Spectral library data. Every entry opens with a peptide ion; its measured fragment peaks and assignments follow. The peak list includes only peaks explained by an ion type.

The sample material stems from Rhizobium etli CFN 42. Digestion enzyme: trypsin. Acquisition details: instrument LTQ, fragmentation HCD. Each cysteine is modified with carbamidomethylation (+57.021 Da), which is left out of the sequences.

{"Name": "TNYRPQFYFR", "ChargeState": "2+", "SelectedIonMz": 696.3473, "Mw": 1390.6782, "mz": [120.08, 136.08, 175.12, 216.10, 305.16, 535.26, 687.34, 687.84, 857.43, 907.44, 996.51, 1042.52, 1070.51, 1159.57, 1189.58, 1217.58], "intensity": [15, 17, 63, 33, 16, 22, 16, 27, 100, 20, 14, 10, 21, 21, 26, 22], "assignment": ["Imm-F", "Imm-Y", "y(1)", "b(2)", "y(2)-NH3", "b(4)", "precursor-H2O++", "precursor-NH3++", "y(6)", "b(7)", "y(7)-NH3", "a(8)", "b(8)", "y(8)-NH3", "a(9)", "b(9)"]}
Est. probability: 99%

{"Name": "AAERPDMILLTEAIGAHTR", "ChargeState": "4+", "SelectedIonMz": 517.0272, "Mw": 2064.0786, "mz": [175.12, 302.13, 478.25, 534.80, 541.29, 640.31, 654.37, 725.41, 771.35, 854.45, 856.44, 884.43, 955.50, 997.52], "intensity": [35, 27, 37, 22, 100, 44, 41, 53, 97, 28, 17, 84, 34, 39], "assignment": ["y(1)", "int. TEA", "y(9)++", "y(10)++", "y(5)", "b(6)", "y(6)", "y(7)", "b(7)", "y(8)", "a(8)", "b(8)", "y(9)", "b(9)"]}
Est. probability: 99%